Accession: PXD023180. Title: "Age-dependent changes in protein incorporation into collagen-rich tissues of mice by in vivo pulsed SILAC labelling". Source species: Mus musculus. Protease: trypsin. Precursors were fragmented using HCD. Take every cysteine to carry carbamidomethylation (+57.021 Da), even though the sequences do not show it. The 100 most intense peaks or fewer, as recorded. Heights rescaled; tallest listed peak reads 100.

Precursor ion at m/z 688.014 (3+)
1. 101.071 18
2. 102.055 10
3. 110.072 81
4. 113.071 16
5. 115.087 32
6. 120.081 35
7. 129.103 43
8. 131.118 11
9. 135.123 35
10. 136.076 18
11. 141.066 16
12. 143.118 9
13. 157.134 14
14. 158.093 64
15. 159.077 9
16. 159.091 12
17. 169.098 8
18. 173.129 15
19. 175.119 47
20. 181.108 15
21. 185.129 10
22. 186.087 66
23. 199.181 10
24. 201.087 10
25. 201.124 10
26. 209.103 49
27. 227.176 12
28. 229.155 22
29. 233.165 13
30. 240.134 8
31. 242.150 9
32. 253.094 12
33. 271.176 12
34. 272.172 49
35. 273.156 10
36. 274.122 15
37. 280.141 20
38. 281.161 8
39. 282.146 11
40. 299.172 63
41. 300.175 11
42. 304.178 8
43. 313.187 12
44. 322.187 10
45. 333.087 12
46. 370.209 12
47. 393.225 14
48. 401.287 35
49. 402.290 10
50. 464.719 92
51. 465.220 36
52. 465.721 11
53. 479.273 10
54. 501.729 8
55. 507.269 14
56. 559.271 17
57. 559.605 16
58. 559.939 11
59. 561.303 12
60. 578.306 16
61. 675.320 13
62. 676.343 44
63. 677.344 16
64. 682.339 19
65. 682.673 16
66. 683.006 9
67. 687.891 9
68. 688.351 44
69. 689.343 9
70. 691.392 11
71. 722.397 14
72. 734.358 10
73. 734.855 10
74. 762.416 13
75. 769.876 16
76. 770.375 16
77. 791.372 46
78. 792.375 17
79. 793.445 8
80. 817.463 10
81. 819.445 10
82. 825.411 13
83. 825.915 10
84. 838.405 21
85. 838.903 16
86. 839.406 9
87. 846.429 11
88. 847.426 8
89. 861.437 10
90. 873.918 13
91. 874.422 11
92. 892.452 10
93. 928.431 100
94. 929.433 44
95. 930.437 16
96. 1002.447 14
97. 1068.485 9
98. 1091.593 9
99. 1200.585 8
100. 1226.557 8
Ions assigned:
ion	m/z
y1 +R	175.12
y3 +LL	401.29
y5 +CD	676.34
y6 +D	791.37
y7 +H	928.43
y7(2+)	464.72
b2 +NA	186.09
b3 +L	299.17
b4 +A	370.21
b5 +H	507.27
b6 +A	578.31
b7 +L	691.39
b8 +Q	819.45
y8-NH3	1068.49
y10-NH3	1226.56
y12-NH3(2+)	734.36
y13-NH3(2+)	769.88
y14-NH3(2+)	838.41
y15-NH3(2+)	873.92
b3-H2O	281.16
b3-NH3	282.15
a2	158.09
a3	271.18
a5	479.27
precursor-NH3(3+)	682.34
int SA-H2O	141.07
int AL-CO	157.13
int SA	159.08
int AH-CO	181.11
int AL	185.13
int LL-CO	199.18
int AH	209.10
int LL	227.18
int LQ	242.15
int HD	253.09
int AHA	280.14
int ALQ	313.19
int LAH	322.19
int ALAH	393.23
imm Q	101.07
imm H	110.07
b3 13C	300.18
y3 13C	402.29
y7(2+) 13C	465.22
y7(2+) 13C2	465.72
y5 13C	677.34
precursor-NH3(3+) 13C	682.67
precursor-NH3(3+) 13C2	683.01
y12-NH3(2+) 13C	734.86
y13-NH3(2+) 13C	770.38
y6 13C	792.38
y14-NH3(2+) 13C	838.90
y14-NH3(2+) 13C2	839.41
y15-NH3(2+) 13C	874.42
y7 13C	929.43
y7 13C2	930.44
Assignment: NALAHALQSAR(+0.98)HDCDLLR [0.90]
Monoisotopic mass: 2061.0174 Da | Intensity explained: 66% | Neutral mass: 2061.020 Da